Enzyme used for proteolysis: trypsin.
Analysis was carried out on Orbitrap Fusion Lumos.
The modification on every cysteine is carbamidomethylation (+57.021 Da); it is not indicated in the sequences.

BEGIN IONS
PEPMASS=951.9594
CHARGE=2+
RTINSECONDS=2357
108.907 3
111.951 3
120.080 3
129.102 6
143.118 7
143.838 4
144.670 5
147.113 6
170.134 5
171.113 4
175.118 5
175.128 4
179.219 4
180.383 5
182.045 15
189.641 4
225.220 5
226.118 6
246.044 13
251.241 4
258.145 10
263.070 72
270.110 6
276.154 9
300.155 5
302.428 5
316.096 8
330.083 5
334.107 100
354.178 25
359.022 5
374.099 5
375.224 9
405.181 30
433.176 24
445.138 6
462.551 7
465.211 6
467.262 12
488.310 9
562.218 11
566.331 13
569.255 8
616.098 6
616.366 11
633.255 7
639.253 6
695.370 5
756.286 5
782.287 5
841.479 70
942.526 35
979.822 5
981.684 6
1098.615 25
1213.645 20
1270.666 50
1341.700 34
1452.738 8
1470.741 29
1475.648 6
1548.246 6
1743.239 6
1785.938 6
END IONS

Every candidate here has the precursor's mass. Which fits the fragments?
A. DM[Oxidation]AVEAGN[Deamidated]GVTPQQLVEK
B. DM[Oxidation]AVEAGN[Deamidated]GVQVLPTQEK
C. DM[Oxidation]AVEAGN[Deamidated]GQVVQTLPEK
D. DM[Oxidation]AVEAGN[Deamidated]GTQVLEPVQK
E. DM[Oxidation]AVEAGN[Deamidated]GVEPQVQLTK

Option: A; peptide: DM[Oxidation]AVEAGN[Deamidated]GVTPQQLVEK.

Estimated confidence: high
Peak identities: 129.102 (y1-H2O), 143.118 (int AV-CO), 147.113 (y1), 171.113 (int AV), 226.118 (int PQ), 258.145 (y2-H2O), 263.070 (b2), 270.110 (b3-CH4SO), 276.154 (y2), 300.155 (int AVE), 316.096 (b3-H2O), 334.107 (b3), 354.178 (int PQQ), 375.224 (y3), 405.181 (a4), 433.176 (b4), 467.262 (int PQQL), 488.310 (y4), 562.218 (b5), 566.331 (int PQQLV), 569.255 (b6-CH4SO), 616.366 (y5), 633.255 (b6), 695.370 (int PQQLVE), 841.479 (y7), 942.526 (y8), 1098.615 (y10), 1213.645 (y11), 1270.666 (y12), 1341.700 (y13), 1452.738 (y14-H2O), 1470.741 (y14)